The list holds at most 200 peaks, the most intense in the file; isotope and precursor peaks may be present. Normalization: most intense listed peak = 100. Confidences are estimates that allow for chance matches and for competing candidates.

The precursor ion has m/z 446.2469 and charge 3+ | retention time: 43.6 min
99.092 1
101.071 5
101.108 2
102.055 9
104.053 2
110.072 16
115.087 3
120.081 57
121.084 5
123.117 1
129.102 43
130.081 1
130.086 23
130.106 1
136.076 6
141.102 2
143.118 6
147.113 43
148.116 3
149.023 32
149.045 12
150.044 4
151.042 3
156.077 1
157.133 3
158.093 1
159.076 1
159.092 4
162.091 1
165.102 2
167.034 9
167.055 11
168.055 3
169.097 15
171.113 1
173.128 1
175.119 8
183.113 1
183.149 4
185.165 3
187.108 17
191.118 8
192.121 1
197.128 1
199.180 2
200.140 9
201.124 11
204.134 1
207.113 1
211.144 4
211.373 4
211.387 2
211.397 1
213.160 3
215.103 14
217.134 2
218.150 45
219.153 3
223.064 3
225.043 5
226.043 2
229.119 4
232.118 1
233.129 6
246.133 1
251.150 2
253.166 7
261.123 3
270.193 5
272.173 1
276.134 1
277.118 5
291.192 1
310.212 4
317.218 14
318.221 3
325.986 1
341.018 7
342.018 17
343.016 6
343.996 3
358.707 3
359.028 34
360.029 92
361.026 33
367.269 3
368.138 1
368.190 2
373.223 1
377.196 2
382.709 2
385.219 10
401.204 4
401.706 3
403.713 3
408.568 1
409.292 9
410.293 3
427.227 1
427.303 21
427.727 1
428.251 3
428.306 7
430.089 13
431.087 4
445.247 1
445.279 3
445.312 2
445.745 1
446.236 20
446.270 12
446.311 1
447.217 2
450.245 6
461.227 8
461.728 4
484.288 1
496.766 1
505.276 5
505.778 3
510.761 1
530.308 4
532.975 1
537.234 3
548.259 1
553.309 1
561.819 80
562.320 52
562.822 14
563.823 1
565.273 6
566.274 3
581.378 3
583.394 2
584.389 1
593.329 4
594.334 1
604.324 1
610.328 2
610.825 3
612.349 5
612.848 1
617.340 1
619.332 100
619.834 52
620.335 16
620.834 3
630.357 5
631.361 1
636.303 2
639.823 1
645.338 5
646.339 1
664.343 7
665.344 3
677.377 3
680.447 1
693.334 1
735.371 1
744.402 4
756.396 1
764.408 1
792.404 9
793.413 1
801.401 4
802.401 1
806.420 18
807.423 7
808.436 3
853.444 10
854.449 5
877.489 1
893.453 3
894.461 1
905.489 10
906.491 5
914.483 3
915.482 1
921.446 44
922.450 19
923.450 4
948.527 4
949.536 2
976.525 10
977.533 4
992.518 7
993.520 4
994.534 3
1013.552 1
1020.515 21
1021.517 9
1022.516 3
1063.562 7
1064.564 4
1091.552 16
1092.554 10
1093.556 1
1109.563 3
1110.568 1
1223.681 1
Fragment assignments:
147.11 → y1 +K
218.15 → y2 +A
317.22 → y3 +V
593.33 → y5 +FE
756.40 → y6 +Y
853.44 → y7 +P
427.23 → y7^2
505.28 → y8^2 +R
561.82 → y9^2 +L
619.33 → y10^2 +D
215.10 → b2 +VD
484.29 → b4 +LR
744.40 → b6 +PY
1020.52 → b8 +FE
510.76 → b8^2
129.10 → y1-H2O
130.09 → y1-NH3
200.14 → y2-H2O
201.12 → y2-NH3
428.25 → y4-H2O
992.52 → y8-NH3
496.77 → y8-NH3^2
553.31 → y9-NH3^2
610.33 → y10-H2O^2
610.83 → y10-NH3^2
187.11 → a2
385.22 → internal DLR
530.31 → internal LRPY
537.23 → internal PYFE
636.30 → internal PYFEV
101.11 → imm. K
102.06 → imm. E
120.08 → imm. F
136.08 → imm. Y
121.08 → imm. F M+1
130.11 → y1-H2O M+1
148.12 → y1 M+1
219.15 → y2 M+1
318.22 → y3 M+1
427.73 → y7^2 M+1
505.78 → y8^2 M+1
562.32 → y9^2 M+1
562.82 → y9^2 M+2
594.33 → y5 M+1
619.83 → y10^2 M+1
620.34 → y10^2 M+2
620.83 → y10^2 M+3
854.45 → y7 M+1
993.52 → y8-NH3 M+1
1021.52 → b8 M+1
1022.52 → b8 M+2
Likeliest peptide: VDLRPYFEVAK
Probability correct: 99%
Could also be: none close
Mods: none
Formula: C63H97N15O17
Explained intensity: 47%
Cleavages seen: 9 of 10
From protein: PRTRC system protein D (PHG330, Q7WX12)
Protein's organism: Cupriavidus necator
Specificity: one end was not made by the enzyme
Order not fixed by the main ion series: F7-E8

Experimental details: Taxon: Cupriavidus necator H16. Sample conditions: strain: H16 (DSM 428); genome: GCA_000009285.2; material: whole cells; setting: chemostat steady state; medium: minimal medium, ammonium limitation (fructose carbon source); dilution rate: 0.20 per hour. Digestion of the proteins employed trypsin. Mass spectrometer Q Exactive HF, fragmentation HCD.